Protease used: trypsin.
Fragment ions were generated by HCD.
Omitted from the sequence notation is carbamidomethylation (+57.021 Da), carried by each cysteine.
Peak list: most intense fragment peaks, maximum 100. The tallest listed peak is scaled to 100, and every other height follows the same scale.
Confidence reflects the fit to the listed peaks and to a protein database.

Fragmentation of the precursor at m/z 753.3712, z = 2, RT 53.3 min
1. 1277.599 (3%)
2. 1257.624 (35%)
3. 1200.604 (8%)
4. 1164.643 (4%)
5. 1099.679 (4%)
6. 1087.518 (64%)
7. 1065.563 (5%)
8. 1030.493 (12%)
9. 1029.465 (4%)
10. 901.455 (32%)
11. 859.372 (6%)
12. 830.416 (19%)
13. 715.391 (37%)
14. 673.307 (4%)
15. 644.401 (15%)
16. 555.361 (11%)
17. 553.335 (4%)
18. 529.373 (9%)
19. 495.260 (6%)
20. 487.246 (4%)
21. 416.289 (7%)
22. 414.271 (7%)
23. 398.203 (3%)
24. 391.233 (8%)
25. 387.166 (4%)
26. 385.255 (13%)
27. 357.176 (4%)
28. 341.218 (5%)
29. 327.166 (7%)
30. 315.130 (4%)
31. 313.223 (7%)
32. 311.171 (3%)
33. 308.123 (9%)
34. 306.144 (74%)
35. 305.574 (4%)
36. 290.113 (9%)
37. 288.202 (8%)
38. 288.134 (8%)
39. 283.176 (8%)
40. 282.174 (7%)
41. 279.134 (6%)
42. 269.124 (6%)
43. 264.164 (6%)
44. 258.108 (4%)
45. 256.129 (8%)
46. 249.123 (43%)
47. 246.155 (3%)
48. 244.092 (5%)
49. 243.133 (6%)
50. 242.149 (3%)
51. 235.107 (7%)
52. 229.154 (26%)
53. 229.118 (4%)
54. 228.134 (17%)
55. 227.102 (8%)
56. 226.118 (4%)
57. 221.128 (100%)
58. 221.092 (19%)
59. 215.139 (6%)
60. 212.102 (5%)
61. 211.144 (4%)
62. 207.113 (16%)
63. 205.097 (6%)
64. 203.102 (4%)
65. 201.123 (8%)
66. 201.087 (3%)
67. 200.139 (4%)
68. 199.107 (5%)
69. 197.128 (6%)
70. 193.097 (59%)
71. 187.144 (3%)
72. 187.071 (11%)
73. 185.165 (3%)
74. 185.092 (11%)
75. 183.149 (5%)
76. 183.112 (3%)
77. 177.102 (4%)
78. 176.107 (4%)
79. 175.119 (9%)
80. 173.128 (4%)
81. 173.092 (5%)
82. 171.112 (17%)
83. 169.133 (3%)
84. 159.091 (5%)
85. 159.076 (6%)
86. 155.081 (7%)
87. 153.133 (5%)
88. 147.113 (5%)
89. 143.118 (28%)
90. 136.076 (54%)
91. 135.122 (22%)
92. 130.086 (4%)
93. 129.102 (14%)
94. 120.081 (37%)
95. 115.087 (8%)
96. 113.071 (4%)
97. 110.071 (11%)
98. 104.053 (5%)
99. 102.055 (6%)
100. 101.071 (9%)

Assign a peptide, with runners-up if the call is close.
#1 TFGLGEADCGLRPL [99%]

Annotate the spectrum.
y(2) = 229.154; y(3) = 385.255; y(5) = 555.361; y(6) = 715.391; y(7) = 830.416; y(8) = 901.455; y(9) = 1030.493; y(10) = 1087.518; y(11) = 1200.604; y(12) = 1257.624; b(2) = 249.123; b(3) = 306.144; b(12) = 1277.599; y(2)-H2O = 211.144; b(3)-H2O = 288.134; a(2) = 221.128; GL-CO internal = 143.118; GE-CO internal = 159.076; GL internal = 171.112; EA-CO internal = 173.092; FG-CO internal = 177.102; GE internal = 187.071; EA internal = 201.087; FG internal = 205.097; GLG internal = 228.134; GEA internal = 258.108; GLGE internal = 357.176; CGLR internal = 487.246; imm E = 102.055; imm F = 120.081

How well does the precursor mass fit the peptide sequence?
We calculate m/z 753.3745, so the error is -4.4 ppm.

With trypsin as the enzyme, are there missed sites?
No missed cleavages.